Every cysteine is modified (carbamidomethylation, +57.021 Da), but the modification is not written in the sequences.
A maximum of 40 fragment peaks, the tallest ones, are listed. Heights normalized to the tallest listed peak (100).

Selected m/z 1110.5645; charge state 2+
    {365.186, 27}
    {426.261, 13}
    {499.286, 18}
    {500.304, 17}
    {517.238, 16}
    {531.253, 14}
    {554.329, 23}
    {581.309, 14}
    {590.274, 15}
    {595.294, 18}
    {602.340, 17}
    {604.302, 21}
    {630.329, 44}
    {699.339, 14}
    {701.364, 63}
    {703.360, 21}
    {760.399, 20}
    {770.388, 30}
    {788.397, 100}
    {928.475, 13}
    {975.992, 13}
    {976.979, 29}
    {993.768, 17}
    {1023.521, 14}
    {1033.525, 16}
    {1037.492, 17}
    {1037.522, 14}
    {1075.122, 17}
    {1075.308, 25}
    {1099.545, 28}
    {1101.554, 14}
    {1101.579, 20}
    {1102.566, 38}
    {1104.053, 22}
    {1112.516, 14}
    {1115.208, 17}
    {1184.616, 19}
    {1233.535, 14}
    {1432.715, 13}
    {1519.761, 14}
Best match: GVITAGMASPLNAGAATCVLMSK (prob. 0.90)
PTMs: only the fixed ones; Calculated monoisotopic mass: 2219.1112 Da; Precursor error: +1.4 ppm; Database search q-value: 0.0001; Protein match: 3-ketoacyl-CoA thiolase (NEF87_002423, A0ABY6HRK5); Residues: 281-303; Species: Candidatus Lokiarchaeum; Neutral mass: 2219.114 Da; Order not fixed by the main ion series: G1-I3, T4-G6, P10-A13, G14-L20, M21-K23
Annotated peaks:
  365.19 y3+ +MSK
  1037.52 y10+
  1432.72 y14+
  1519.76 y15+ +S
  760.40 y15++
  975.99 y20++
  499.29 b6+
  630.33 b7+ +M
  701.36 b8+ +A
  788.40 b9+ +S
  1023.52 y21-H2O++
  770.39 b9-H2O+
  1101.55 p-H2O++

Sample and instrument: The origin of the sample is Candidatus Lokiarchaeum ossiferum. The study asks which proteins interact with the archaeal actin homologue (Lokiactin) in the Asgard archaeon Candidatus Lokiarchaeum ossiferum, as part of work on actin-dependent protrusion dynamics and crawling motility. Formaldehyde-crosslinked enrichment cultures were lysed, and Lokiactin complexes were immunoprecipitated with an anti-Lokiactin antibody, with IgG beads as the negative control, in replicate pull-downs. Sample conditions: material: formaldehyde-crosslinked cell lysate; treatment: anti-Lokiactin antibody pull-down; extract: immunoprecipitation, on-bead digest. Proteins were digested with trypsin. The spectra were recorded on timsTOF HT.